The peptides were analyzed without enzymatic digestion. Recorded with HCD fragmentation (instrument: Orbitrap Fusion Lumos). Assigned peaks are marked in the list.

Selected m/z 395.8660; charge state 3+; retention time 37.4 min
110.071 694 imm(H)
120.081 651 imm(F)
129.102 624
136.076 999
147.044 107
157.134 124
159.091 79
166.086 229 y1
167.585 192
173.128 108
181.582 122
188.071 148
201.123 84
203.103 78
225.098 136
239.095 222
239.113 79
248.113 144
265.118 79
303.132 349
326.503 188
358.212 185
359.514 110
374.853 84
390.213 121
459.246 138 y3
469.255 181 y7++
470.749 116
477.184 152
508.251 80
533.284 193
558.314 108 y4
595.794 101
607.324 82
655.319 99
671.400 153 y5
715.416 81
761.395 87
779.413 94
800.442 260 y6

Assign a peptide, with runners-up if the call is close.
1) M(+15.99)THELVRHF, almost certain

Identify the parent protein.
Tensin-1 (TNS1, Q9HBL0), residues 1623 to 1631.

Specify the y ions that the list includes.
y1, y3, y4, y5, y6 and y7.

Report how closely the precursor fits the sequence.
The computed m/z is 395.8660; the error is therefore +0.1 ppm.